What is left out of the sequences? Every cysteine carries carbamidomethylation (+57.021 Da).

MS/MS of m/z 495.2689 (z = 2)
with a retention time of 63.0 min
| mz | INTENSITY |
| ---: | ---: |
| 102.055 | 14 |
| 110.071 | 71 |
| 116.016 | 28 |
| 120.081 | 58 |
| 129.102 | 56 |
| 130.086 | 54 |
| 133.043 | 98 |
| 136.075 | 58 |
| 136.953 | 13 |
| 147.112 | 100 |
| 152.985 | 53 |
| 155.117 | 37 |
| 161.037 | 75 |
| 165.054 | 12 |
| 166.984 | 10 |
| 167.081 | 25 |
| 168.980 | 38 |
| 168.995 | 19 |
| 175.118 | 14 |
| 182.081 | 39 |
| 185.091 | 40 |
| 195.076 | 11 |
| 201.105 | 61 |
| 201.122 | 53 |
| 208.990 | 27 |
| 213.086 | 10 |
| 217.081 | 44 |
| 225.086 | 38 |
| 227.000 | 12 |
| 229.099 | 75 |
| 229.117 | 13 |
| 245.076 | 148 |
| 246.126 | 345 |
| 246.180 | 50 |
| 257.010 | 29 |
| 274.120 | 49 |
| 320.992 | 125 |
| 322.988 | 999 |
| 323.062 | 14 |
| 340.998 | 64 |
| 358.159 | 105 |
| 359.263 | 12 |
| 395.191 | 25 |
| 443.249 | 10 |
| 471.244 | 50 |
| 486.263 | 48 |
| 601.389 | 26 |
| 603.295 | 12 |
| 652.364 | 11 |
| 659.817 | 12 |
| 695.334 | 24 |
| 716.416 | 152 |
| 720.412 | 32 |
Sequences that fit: {"CIDELLVK": "98%"}
Modified residues: only the fixed ones | Elemental formula: C43H76N10O14S | Mass error: -3.1 ppm | Matched intensity: 32% | Cleavages seen: 5 of 7 | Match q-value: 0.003 | Neutral mass: 988.523 Da | Residues whose order the peaks leave open: C1-I2, E4-L5
Matched peaks: {"y1": 147.112, "y2": 246.180, "y3": 359.263, "y5": 601.389, "y6": 716.416, "b2": 274.120, "y1-H2O": 129.102, "y1-NH3": 130.086, "a1": 133.043, "a2": 246.126, "parent-H2O 2+": 486.263, "int(IDE)": 358.159, "int(IDEL)": 471.244, "imm E": 102.055}

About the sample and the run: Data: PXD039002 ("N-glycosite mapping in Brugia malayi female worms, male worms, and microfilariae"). The sample was sourced from Brugia malayi. Sample details: material: whole worms; time: adult female; treatment: PNGase F deglycosylation in 18O water; extract: total tryptic peptides (no enrichment). Cleaved with trypsin. Fragment spectra were generated by HCD and measured on Q Exactive.